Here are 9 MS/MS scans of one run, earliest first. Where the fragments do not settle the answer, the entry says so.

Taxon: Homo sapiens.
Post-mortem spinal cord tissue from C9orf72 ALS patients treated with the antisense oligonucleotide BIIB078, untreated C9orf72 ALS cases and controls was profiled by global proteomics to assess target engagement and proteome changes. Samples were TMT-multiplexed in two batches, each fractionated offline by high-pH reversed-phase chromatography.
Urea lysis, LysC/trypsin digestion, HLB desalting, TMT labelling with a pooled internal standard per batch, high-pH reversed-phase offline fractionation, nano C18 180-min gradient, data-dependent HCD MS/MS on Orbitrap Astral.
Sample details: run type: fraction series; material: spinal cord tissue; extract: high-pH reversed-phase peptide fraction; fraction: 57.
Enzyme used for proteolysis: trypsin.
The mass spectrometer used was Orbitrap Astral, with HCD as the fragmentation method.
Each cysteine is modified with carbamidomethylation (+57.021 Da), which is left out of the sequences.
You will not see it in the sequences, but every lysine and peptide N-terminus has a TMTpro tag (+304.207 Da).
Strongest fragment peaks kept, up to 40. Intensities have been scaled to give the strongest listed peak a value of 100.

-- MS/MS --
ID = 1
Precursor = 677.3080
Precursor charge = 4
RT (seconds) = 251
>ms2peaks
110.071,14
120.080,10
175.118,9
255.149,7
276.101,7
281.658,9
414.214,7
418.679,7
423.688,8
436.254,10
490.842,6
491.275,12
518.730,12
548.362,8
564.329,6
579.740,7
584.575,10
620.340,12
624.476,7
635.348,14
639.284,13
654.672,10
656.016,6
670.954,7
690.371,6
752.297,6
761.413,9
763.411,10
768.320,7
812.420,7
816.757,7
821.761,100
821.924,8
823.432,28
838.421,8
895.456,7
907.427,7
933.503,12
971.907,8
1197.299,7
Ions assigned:
255.149  y2
281.658  y5^2+
690.371  y7
436.254  b1
635.348  b3
763.411  b4
110.071  immonium H
ID: MQAQM[+15.9949]QMQMQGGDGDGGALGHHV with an M+2 precursor
Confidence: 30%
Other candidates: MQAQMQM[+15.9949]QMQGGDGDGGALGHHV with an M+2 precursor (20%); MQAQMQMQM[+15.9949]QGGDGDGGALGHHV with an M+2 precursor (20%)
Too few site-determining ions to place the modification firmly.
Neutral mass: 2705.203 Da (M+2 peak)

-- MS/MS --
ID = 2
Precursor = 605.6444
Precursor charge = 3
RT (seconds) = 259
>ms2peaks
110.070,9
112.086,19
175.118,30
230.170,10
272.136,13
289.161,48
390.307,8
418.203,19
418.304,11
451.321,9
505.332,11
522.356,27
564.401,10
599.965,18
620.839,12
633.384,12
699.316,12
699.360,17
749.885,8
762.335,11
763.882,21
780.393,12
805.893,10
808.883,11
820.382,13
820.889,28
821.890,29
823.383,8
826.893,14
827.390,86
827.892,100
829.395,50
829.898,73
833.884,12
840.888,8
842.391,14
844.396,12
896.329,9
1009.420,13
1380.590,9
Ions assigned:
175.118  y1
289.161  y2
418.203  y3
762.335  y6
699.316  y12^2+
418.304  b1
505.332  b2
633.384  b3
272.136  y2-NH3
896.329  y7-NH3
1380.590  y12-NH3
390.307  a1
599.965  p-NH3^3+
112.086  immonium R-NH3
ID: LSQIGVENTEENR + a sodium ion in place of a proton (+21.982 Da) (site open)
Confidence: 90%
Other candidates: none close
Source protein: Fructose-bisphosphate aldolase C (ALDOC, P09972)
Neutral mass: 1813.911 Da

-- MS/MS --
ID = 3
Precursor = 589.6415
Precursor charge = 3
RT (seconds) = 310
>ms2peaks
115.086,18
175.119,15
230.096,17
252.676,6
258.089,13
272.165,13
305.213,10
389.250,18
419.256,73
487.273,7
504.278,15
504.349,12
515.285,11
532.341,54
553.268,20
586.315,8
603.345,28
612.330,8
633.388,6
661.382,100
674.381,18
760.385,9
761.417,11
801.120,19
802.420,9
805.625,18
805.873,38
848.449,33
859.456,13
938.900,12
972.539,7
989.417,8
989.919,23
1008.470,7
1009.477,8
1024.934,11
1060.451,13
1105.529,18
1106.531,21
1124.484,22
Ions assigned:
175.119  y1
389.250  y3
504.278  y4
603.345  y5
674.381  y6
761.417  y7
848.449  y8
1008.470  y9
1105.529  y10
553.268  y10^2+
419.256  b1
532.341  b2
661.382  b3
586.315  y5-NH3
504.349  a2
633.388  a3
230.096  internal PC-CO
258.089  internal PC
305.213  whole tag
1009.477  y9 isotope
1106.531  y10 isotope
ID: NLEPCSSAVDTLR with an M+1 precursor
Confidence: 99%
Other candidates: none close
Cleavages seen: 11 of 12
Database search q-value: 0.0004
Source protein: Maestro heat-like repeat-containing protein family member 1 (MROH1, Q8NDA8)
Neutral mass: 1765.903 Da (M+1 peak)
Order not shown by the fragments: T11-L12

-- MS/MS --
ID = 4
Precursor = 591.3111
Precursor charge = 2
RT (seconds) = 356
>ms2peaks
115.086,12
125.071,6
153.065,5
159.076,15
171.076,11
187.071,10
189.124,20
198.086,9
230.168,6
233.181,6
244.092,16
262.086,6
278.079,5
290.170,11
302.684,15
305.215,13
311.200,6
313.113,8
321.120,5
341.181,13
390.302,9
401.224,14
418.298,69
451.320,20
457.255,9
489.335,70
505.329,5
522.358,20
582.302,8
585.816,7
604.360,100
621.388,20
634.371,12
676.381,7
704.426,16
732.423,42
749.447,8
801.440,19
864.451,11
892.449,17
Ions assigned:
189.124  y2
290.170  y3
418.298  b1
489.335  b2
604.360  b3
732.423  b4
892.449  b5
390.302  a1
704.426  a4
864.451  a5
582.302  p-H2O^2+
159.076  internal TG
187.071  internal AD
244.092  internal DQ
262.086  internal CT
305.215  whole tag
ID: LADQCTGL
Confidence: 99%
Other candidates: none close
Cleavages seen: 6 of 7
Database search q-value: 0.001
Neutral mass: 1180.608 Da
Cleavage: one end was not made by the enzyme
Order not shown by the fragments: G7-L8

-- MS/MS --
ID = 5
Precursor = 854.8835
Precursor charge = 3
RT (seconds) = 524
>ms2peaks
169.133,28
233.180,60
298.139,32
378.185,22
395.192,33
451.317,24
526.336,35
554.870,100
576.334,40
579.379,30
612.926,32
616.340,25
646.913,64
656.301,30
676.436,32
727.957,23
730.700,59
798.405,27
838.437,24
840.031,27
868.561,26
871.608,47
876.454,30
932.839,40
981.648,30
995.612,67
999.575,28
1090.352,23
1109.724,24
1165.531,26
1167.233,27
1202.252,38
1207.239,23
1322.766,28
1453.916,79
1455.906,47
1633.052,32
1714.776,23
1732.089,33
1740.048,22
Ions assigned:
451.317  y1
579.379  y3
676.436  y4
554.870  y5^2+
612.926  b8^2+
1453.916  b10
868.561  b5-NH3
981.648  b6-NH3
ID: ITRPLLLLNDKPAGK with an M+1 precursor
Confidence: 80%
Other candidates: none close
Neutral mass: 2561.629 Da (M+1 peak)

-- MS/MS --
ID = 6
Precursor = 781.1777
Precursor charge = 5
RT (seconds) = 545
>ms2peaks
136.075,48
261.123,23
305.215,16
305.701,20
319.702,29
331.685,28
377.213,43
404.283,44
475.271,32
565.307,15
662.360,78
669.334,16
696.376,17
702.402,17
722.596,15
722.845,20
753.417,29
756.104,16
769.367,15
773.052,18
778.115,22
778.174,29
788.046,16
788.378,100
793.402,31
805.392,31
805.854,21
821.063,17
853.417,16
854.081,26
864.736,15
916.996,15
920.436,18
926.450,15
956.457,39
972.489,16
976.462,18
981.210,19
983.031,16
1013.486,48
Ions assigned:
565.307  y4
662.360  y5
331.685  y5^2+
793.402  y6
956.457  y7
1013.486  y8
404.283  b1
319.702  b3^2+
753.417  b4
377.213  b4^2+
475.271  b6^2+
696.376  b10^2+
769.367  b17^3+
788.378  b18^3+
261.123  internal PY
136.075  immonium Y
305.215  whole tag
ID: VPHDPVALEEHFRDDDEGPVSNQGYMPYLNR with an M+1 precursor
Confidence: 90%
Other candidates: none close
Cleavages seen: 12 of 30
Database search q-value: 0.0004
Source protein: Switch-associated protein 70 (SWAP70, Q9UH65)
Neutral mass: 3900.852 Da (M+1 peak)
Order not shown by the fragments: P2-H3, P5-V6, A7-E10, H11-E17, P19-Q23, Y28-R31

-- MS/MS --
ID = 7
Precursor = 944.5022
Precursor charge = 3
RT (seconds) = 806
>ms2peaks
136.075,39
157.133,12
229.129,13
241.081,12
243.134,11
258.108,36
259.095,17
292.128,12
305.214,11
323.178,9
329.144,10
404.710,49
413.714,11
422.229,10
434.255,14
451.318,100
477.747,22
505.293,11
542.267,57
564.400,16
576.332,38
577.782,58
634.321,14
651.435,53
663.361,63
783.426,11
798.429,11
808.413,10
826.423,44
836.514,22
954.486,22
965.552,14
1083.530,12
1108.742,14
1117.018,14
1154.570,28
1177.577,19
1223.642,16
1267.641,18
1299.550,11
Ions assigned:
451.318  y1
564.400  y2
651.435  y3
836.514  y5
965.552  y6
1223.642  y8
434.255  b1
505.293  b2
576.332  b3
663.361  b4
826.423  b5
954.486  b6
1083.530  b7
1154.570  b8
1267.641  b9
808.413  b5-H2O
798.429  a5
243.134  internal LE
258.108  internal QE
292.128  internal YQ
329.144  internal QEA
136.075  immonium Y
305.214  whole tag
ID: EAASYQEALARLEEEGQSLK with an M+1 precursor
Confidence: 90%
Other candidates: none close
Cleavages seen: 15 of 19
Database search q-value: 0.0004
Source protein: Glial fibrillary acidic protein (GFAP, P14136)
Neutral mass: 2830.485 Da (M+1 peak)
Order not shown by the fragments: A10-L12, G16-Q17

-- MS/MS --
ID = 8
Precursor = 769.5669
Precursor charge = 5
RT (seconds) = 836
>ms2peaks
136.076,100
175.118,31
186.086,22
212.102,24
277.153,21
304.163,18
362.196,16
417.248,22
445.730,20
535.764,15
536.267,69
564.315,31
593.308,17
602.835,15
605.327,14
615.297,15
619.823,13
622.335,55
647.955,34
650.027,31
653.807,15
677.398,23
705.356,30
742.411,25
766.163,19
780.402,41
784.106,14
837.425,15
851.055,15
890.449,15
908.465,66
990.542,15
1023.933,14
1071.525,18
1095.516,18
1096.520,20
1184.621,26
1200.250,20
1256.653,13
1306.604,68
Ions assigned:
175.118  y1
304.163  y2
417.248  y3
564.315  y4
677.398  y5
837.425  y6
1095.516  y8
1306.604  y10
653.807  y10^2+
622.335  b3
780.402  b5
908.465  b6
1071.525  b7
1184.621  b8
890.449  b6-H2O
186.086  internal GQ
212.102  internal PN
277.153  internal YL
136.076  immonium Y
1096.520  y8 isotope
ID: STETGQYLAMDTDGLLYGSQTPNEECLFLER with an M+1 precursor
Confidence: 90%
Other candidates: none close
Cleavages seen: 13 of 30
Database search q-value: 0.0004
Source protein: Fibroblast growth factor 1 (FGF1, P05230)
Neutral mass: 3842.798 Da (M+1 peak)
Order not shown by the fragments: S1-E3, T4-G5, A9-T21, P22-N23

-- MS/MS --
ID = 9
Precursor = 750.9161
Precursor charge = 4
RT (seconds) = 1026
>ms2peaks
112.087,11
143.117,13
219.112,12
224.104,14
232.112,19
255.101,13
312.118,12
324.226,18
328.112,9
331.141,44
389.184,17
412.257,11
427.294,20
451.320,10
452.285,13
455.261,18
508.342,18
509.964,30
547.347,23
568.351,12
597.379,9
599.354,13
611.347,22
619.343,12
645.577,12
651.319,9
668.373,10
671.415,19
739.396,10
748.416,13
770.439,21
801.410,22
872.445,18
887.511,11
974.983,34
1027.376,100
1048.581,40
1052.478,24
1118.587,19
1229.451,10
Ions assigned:
451.320  y1
611.347  y2
668.373  y3
547.347  b2
887.511  b6
1118.587  b8
770.439  b5-H2O
ID: LEPGSVCAVFGLGGVGLAVIMGCK with an M+1 precursor
Confidence: 90%
Other candidates: none close
Cleavages seen: 6 of 23
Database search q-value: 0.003
Source protein: Alcohol dehydrogenase class-3 (ADH5, P11766)
Neutral mass: 2999.635 Da (M+1 peak)
Order not shown by the fragments: L1-E2, P3-V6, C7-A8, V9-M21